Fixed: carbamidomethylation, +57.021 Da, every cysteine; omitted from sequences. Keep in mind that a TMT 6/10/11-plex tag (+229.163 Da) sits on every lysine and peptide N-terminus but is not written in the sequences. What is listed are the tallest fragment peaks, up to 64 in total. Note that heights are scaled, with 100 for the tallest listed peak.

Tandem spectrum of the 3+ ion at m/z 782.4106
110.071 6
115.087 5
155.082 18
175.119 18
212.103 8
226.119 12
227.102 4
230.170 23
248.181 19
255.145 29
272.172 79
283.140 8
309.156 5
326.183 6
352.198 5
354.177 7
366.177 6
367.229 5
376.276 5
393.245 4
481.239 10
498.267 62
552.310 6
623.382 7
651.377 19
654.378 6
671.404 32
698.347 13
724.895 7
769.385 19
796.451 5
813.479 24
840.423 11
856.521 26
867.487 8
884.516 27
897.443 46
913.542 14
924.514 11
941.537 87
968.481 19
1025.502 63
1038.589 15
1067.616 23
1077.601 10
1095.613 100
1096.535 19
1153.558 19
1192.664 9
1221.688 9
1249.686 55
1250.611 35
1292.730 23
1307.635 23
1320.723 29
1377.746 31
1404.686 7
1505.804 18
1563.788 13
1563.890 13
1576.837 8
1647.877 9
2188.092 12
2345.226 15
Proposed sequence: LRGDAAAGPGPGAGAGAAAEPEPR
Estimated confidence: 99%
Modifications: only the fixed ones
Molecular formula: C96[13C]4H162N31[15N]O33
Theoretical neutral mass: 2344.2087 Da
Precursor mass error: +0.6 ppm
Intensity explained: 90%
Cleavages seen: 17 of 23
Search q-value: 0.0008
Source protein: Nucleoredoxin (NXN, Q6DKJ4)
Order taken from the database: L1-D4, A19-E20, P21-E22
Labelled peaks:
155.08 int. GP
175.12 y1
212.10 int. GPG
226.12 int. AGP
227.10 int. EP
230.17 intact tag
255.15 y2-NH3
272.17 y2
283.14 int. AGPG
309.16 int. GPGP
354.18 int. PGAGA
481.24 y4-NH3
498.27 y4
654.38 b4-NH3
671.40 b4
698.35 y6
724.90 b15(2+)
769.39 y7
796.45 b6-NH3
813.48 b6
840.42 y8
856.52 a7
867.49 b7-NH3
884.52 b7
897.44 y9
913.54 a8
924.51 b8-NH3
941.54 b8
968.48 y10
1025.50 y11
1038.59 b9
1067.62 a10
1077.60 b10-H2O
1095.61 b10
1096.54 y12
1153.56 y13
1192.66 b11
1221.69 a12
1249.69 b12
1250.61 y14
1292.73 a13
1307.64 y15
1320.72 b13
1377.75 b14
1404.69 y16
1505.80 b16
1576.84 b17
1647.88 b18
2345.23 precursor

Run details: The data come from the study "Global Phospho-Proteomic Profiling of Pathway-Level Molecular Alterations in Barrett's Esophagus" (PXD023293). The sample originates from Homo sapiens. Recorded for this sample: material: esophageal biopsy; multiplexed: Barrett's esophagus, paired adjacent normal and non-Barrett's control biopsies. Proteins were proteolysed with trypsin. Which instrument? Q Exactive HF-X. Fragment peaks have been charge-reduced to 1+ wherever their charge could be determined.